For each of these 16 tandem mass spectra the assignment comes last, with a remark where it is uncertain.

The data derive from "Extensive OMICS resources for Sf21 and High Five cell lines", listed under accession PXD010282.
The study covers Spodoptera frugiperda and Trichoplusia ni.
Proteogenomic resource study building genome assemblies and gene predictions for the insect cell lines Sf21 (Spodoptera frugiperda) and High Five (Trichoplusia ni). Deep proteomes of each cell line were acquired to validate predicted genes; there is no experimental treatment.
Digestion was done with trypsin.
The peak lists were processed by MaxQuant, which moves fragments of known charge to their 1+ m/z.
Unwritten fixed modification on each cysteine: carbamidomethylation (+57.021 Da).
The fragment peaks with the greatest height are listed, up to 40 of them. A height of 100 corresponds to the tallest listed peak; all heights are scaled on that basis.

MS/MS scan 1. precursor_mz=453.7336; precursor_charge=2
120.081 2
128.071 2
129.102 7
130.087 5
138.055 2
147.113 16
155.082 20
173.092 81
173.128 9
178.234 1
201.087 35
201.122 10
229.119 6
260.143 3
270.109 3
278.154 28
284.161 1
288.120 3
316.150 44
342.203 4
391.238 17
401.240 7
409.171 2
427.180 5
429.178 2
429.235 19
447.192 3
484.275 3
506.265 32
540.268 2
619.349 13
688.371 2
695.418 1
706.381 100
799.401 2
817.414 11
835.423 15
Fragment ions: 129.10 y1-H2O | 130.09 y1-NH3 | 147.11 y1 | 173.09 a2 | 173.13 SI-CO internal | 201.09 b2 | 201.12 SI internal | 229.12 ID internal | 260.14 y2-H2O | 270.11 b3-H2O | 278.15 y2 | 288.12 b3 | 316.15 SID internal | 342.20 IDL internal | 391.24 y3 | 429.24 SIDL internal | 506.27 y4 | 619.35 y5 | 688.37 y6-H2O | 706.38 y6 | 817.41 y7-H2O | 835.42 y7
Top candidate: AESIDLMK
How sure: 0.99
Molecular formula: C38H67N9O14S | Precursor mass error: -0.2 ppm | Explained intensity: 89%

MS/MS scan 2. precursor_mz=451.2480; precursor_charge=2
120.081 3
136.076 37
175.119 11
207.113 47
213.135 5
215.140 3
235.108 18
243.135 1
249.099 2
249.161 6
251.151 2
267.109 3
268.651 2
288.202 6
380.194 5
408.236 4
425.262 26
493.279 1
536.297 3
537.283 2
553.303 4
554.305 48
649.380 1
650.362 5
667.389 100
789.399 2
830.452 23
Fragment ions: 136.08 Y immonium | 175.12 y1 | 207.11 a2 | 215.14 LE-CO internal | 235.11 b2 | 243.14 LE internal | 249.10 EH-H2O internal | 251.15 HL internal | 267.11 EH internal | 268.65 y4-H2O²⁺ | 288.20 y2 | 380.19 LEH internal | 408.24 y3-NH3 | 425.26 y3 | 493.28 LEHL internal | 536.30 y4-H2O | 537.28 y4-NH3 | 554.31 y4 | 649.38 y5-H2O | 650.36 y5-NH3 | 667.39 y5 | 830.45 y6
Top candidate: AYLEHLR
How sure: 0.98
Molecular formula: C41H64N12O11 | Precursor mass error: -0.3 ppm | Explained intensity: 95%

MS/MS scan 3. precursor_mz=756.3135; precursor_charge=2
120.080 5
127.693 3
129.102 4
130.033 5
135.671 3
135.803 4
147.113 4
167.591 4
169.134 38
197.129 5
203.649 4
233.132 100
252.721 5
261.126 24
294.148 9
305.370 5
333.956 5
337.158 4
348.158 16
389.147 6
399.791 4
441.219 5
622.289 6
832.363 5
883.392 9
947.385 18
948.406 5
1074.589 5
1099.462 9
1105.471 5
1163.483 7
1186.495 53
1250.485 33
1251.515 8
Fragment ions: none
Top candidate: no reliable match

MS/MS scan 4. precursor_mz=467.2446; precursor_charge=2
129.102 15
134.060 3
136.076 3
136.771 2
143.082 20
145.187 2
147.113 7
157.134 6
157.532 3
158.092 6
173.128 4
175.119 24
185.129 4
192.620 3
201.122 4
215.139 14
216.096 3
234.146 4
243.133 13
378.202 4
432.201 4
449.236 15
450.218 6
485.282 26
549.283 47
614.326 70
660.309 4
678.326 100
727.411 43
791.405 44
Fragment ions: none
Top candidate: unidentified

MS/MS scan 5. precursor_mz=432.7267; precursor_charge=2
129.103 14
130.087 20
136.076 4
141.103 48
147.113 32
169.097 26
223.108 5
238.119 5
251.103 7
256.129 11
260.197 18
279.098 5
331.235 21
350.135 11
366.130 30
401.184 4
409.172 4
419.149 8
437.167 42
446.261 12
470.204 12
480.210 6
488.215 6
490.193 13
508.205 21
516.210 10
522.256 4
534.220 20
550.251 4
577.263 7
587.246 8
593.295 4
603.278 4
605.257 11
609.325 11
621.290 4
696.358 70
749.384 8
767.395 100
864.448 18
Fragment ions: none
Top candidate: no peptide assigned

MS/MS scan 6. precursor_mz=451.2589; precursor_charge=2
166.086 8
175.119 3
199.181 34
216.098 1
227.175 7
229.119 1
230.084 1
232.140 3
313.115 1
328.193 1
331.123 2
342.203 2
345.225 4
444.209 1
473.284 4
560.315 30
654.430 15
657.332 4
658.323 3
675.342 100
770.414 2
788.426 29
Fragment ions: 175.12 y1 | 199.18 a2 | 216.10 SQ internal | 227.18 b2 | 229.12 LD internal | 232.14 y2 | 313.12 DSQ-H2O internal | 331.12 DSQ internal | 342.20 b3 | 345.23 y3 | 444.21 LDSQ internal | 473.28 y4 | 560.32 y5 | 657.33 y6-H2O | 675.34 y6 | 770.41 y7-H2O | 788.43 y7
Top candidate: LLDSQLGR
How sure: 0.99
Molecular formula: C38H68N12O13 | Precursor mass error: +0.4 ppm | Explained intensity: 89%

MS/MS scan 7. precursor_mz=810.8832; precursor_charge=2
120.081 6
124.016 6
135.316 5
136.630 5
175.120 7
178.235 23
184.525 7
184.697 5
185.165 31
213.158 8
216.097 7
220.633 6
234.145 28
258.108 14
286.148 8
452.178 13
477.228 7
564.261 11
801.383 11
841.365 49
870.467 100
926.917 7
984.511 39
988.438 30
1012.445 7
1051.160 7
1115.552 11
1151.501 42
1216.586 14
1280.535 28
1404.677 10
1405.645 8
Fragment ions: none
Top candidate: no confident match

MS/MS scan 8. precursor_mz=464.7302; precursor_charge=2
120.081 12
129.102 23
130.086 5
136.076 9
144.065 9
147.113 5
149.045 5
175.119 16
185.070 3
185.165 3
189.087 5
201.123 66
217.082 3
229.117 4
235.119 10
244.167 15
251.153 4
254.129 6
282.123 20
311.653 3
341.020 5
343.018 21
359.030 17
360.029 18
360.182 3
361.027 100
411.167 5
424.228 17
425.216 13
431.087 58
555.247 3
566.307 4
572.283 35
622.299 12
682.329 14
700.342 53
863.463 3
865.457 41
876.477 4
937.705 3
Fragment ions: 120.08 F immonium | 136.08 Y immonium | 175.12 y1 | 201.12 a2 | 229.12 b2 | 425.22 y3 | 572.28 y4 | 682.33 y5-H2O | 700.34 y5
Top candidate: DIQFSYR
How sure: 0.65

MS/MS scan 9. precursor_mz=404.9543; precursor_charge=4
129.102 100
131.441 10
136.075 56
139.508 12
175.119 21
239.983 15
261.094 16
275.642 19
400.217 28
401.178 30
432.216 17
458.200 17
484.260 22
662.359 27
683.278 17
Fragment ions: 136.08 Y immonium | 175.12 y1 | 400.22 y6-CH4SO²⁺ | 401.18 b3 | 432.22 y6²⁺ | 458.20 b4 | 662.36 y5-CH4SO
Top candidate: ERDGKPAHM(ox)YQIR
How sure: 0.60

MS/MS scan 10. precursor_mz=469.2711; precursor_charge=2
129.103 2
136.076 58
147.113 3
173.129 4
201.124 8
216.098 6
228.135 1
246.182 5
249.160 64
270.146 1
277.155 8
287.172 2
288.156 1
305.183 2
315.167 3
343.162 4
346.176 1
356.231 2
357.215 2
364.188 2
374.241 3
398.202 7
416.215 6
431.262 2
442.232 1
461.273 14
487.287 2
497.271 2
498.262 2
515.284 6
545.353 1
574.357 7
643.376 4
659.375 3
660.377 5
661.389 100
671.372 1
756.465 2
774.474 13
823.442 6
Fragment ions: 129.10 y1-H2O | 136.08 Y immonium | 147.11 y1 | 173.13 IS-CO internal | 201.12 IS internal | 216.10 SQ internal | 228.14 QV internal | 246.18 y2 | 249.16 a2 | 270.15 SLS-H2O internal | 277.16 b2 | 288.16 SLS internal | 315.17 SQV internal | 346.18 b3-H2O | 356.23 y3-H2O | 357.22 y3-NH3 | 364.19 b3 | 374.24 y3 | 416.22 SLSQ internal | 461.27 y4 | 574.36 y5 | 643.38 y6-H2O | 661.39 y6 | 756.47 y7-H2O | 774.47 y7
Top candidate: YISLSQVK
How sure: 0.99
Molecular formula: C43H72N10O13 | Precursor mass error: -0.4 ppm | Explained intensity: 88%

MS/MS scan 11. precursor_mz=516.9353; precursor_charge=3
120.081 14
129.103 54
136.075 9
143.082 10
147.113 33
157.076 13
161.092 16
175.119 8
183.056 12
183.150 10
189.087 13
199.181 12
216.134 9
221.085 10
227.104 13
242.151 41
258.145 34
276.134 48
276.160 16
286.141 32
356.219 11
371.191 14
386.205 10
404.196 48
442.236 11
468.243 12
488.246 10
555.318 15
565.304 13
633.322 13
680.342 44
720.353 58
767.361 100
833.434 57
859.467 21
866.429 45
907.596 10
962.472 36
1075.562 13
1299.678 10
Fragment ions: 129.10 y1-H2O | 147.11 y1 | 216.13 b2 | 371.19 EIQ internal | 442.24 b4 | 468.24 PEIQ internal | 555.32 b5 | 565.30 y5 | 767.36 y7 | 866.43 y8
Top candidate: SKPEIQVSDMSSIK
How sure: 0.95
Molecular formula: C65H113N17O24S | Precursor mass error: -1.6 ppm | Explained intensity: 32%

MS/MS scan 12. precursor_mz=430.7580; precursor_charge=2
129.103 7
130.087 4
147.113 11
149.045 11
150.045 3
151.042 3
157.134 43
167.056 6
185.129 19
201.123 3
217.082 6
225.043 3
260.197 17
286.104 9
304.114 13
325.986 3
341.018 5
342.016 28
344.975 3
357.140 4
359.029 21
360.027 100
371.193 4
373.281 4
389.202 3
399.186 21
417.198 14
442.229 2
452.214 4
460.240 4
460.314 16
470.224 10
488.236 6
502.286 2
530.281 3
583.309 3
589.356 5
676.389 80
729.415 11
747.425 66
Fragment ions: 129.10 y1-H2O | 130.09 y1-NH3 | 147.11 y1 | 157.13 a2 | 185.13 b2 | 201.12 IS internal | 217.08 SE internal | 260.20 y2 | 417.20 SEIS internal | 460.31 y4 | 583.31 b6-H2O | 589.36 y5 | 676.39 y6 | 729.42 y7-H2O | 747.43 y7
Top candidate: LASEISIK
How sure: 0.80
Runners-up: LASESIIK (0.15)

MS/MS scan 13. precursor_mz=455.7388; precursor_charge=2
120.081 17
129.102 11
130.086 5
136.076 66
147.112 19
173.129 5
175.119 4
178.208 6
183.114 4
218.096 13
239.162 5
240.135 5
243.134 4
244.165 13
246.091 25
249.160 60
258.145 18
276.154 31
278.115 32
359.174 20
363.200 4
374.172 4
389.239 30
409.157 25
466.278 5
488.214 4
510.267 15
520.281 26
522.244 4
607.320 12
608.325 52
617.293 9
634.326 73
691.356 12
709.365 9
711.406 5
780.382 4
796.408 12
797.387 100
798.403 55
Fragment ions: 129.10 y1-H2O | 130.09 y1-NH3 | 136.08 Y immonium | 147.11 y1 | 218.10 NM-CO internal | 243.13 LE internal | 246.09 NM internal | 249.16 a2 | 258.15 y2-H2O | 276.15 y2 | 278.12 YN internal | 359.17 NML internal | 363.20 a3 | 374.17 b3-NH3 | 389.24 y3 | 409.16 YNM internal | 488.21 NMLE internal | 520.28 y4 | 522.24 b4 | 617.29 y5-NH3 | 634.33 y5 | 797.39 y6
Top candidate: IYNMLEK
How sure: 0.98
Molecular formula: C41H67N9O12S | Precursor mass error: +0.1 ppm | Explained intensity: 71%

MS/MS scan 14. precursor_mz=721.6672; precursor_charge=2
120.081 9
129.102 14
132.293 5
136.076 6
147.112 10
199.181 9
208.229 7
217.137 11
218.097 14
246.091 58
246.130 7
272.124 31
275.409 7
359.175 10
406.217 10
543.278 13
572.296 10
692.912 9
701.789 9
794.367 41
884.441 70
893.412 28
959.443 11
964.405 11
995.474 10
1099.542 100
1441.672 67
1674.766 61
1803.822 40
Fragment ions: none
Top candidate: unassigned

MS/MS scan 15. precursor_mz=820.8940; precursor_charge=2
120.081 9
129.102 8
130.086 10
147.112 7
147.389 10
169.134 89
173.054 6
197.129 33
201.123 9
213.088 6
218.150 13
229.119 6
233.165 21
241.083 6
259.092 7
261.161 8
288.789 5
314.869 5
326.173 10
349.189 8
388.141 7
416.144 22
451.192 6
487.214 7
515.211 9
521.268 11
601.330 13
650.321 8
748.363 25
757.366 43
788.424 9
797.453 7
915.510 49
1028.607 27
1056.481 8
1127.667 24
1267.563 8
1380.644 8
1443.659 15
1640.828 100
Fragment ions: none
Top candidate: unassigned

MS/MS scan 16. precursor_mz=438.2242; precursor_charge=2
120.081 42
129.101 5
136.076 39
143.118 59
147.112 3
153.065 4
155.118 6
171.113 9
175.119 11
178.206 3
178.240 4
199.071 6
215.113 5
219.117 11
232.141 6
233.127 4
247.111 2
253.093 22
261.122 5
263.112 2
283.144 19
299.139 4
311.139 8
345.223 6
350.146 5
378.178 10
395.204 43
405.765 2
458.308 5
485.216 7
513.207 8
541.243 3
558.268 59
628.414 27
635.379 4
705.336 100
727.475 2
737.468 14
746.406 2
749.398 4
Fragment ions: 120.08 F immonium | 136.08 Y immonium | 143.12 a2 | 171.11 b2 | 175.12 y1 | 215.11 y2-NH3 | 232.14 y2 | 283.14 FY-CO internal | 311.14 FY internal | 378.18 y3-NH3 | 395.20 y3 | 541.24 y4-NH3 | 558.27 y4 | 705.34 y5
Top candidate: GIFYYGR
How sure: 0.90
Molecular formula: C43H58N10O10 | Precursor mass error: +0.1 ppm | Explained intensity: 71%